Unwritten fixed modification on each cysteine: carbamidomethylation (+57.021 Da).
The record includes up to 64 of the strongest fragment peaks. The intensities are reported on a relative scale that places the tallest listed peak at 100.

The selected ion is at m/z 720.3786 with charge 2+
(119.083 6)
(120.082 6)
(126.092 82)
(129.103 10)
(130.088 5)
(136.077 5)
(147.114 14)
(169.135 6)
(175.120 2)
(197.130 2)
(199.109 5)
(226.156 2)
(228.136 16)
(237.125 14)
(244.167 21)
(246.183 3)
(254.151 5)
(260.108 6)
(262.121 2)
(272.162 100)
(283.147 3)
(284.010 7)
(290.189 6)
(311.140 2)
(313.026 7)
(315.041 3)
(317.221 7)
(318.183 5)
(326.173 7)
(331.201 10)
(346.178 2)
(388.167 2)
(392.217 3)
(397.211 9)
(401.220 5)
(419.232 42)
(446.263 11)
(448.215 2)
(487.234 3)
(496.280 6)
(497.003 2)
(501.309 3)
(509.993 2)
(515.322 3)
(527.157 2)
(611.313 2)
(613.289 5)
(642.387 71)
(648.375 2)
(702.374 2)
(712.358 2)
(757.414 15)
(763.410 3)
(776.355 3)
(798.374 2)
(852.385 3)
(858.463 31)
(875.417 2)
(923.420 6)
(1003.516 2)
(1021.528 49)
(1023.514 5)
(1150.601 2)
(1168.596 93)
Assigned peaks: {"y1 +K": 147.114, "y2 +V": 246.183, "y3 +A": 317.221, "y4 +E": 446.263, "y6 +PV": 642.387, "y7 +D": 757.414, "y8 +T": 858.463, "y9 +Y": 1021.528, "y10 +F": 1168.596, "b2 +(+42.01)-TK": 272.162, "b3 +F": 419.232, "b6 +YTD": 798.374, "b7++ +P": 448.215, "y1-H2O": 129.103, "y1-NH3": 130.088, "y9-H2O": 1003.516, "b2-H2O": 254.151, "b3-H2O": 401.220, "a2": 244.167, "internal PV-CO": 169.135, "internal PV": 197.130, "internal FY-CO": 283.147, "internal FY": 311.140, "internal PVE": 326.173, "internal PVEA": 397.211, "internal PVEAV": 496.280, "imm F": 120.082, "imm Y": 136.077}
Possible identities:
- (+42.01)-TKFYTDPVEAVK: 0.95
Monoisotopic mass: 1438.7344 Da
Precursor error: +5.7 ppm
Matched intensity: 70%
Backbone bonds with an ion: 10 of 11
Source protein: Succinyl-CoA:3-ketoacid coenzyme A transferase 1, mitochondrial (OXCT1, P55809)
Position in protein: 40-51
Measured neutral mass: 1438.743 Da

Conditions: Organism of origin: Homo sapiens. The technique used to fragment the peptides was HCD.